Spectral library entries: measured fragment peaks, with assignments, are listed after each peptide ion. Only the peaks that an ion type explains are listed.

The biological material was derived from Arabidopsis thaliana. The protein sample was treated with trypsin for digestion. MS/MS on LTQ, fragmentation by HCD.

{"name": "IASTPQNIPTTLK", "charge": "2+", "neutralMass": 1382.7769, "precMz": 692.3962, "mz_values": [129.102, 130.086, 147.112, 157.133, 161.091, 171.076, 185.128, 189.086, 226.118, 254.149, 260.196, 272.160, 325.185, 340.159, 355.197, 453.245, 497.780, 506.294, 547.813, 559.344, 672.429, 786.473, 914.530, 1011.581, 1199.658], "intensity_values": [1998, 1017, 2888, 4314, 984, 1655, 7304, 849, 2450, 2773, 1036, 1722, 949, 1288, 3364, 2151, 1169, 9999, 889, 8598, 865, 1953, 1065, 8940, 1734], "ann": ["y1-H2O+", "y1-NH3+", "y1+", "a2+", "ST-CO internal", "ST-H2O internal", "b2+", "ST internal", "PQ internal", "b3-H2O+", "y2+", "b3+", "NIP internal", "PQN internal", "b4-H2O+", "PQNI internal", "y9-NH3++", "y9++", "y10-H2O++", "y5+", "y6+", "y7+", "y8+", "y9+", "y11+"]}
Conf.: confident, 99%

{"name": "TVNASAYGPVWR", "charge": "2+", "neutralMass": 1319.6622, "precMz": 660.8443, "mz_values": [136.075, 158.092, 173.128, 175.119, 201.122, 315.165, 614.342, 777.401, 848.437, 935.465, 1006.506, 1120.552], "intensity_values": [3551, 2182, 9999, 5789, 5160, 2216, 2905, 3289, 2806, 4972, 1258, 3533], "ann": ["imm Y", "y1-NH3+", "a2+", "y1+", "b2+", "b3+", "y5+", "y6+", "y7+", "y8+", "y9+", "y10+"]}
Conf.: probable, 90%

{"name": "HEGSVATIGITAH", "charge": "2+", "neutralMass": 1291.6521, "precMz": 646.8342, "mz_values": [110.071, 145.097, 156.076, 173.091, 187.144, 197.128, 209.104, 215.139, 227.114, 239.113, 249.098, 254.149, 267.108, 272.159, 328.160, 492.219, 498.266, 510.230, 581.267, 637.825, 682.307, 777.385, 795.397, 852.412, 965.501, 1026.554, 1137.583, 1155.597], "intensity_values": [9999, 730, 9958, 668, 5624, 697, 588, 3458, 2670, 2490, 1789, 579, 5767, 572, 2506, 728, 1989, 631, 653, 678, 726, 668, 886, 1429, 750, 1418, 678, 654], "ann": ["imm H", "AT-CO internal", "y1+", "AT internal", "TI-CO internal", "TI-H2O internal", "y2-H2O+", "TI internal", "y2+", "a2+", "b2-H2O+", "VAT-H2O internal", "b2+", "VAT internal", "y3+", "b5-H2O+", "y5+", "b5+", "b6+", "precursor-H2O++", "b7+", "b8-H2O+", "b8+", "b9+", "b10+", "y11+", "b12+", "y12+"]}
Conf.: confident, 99%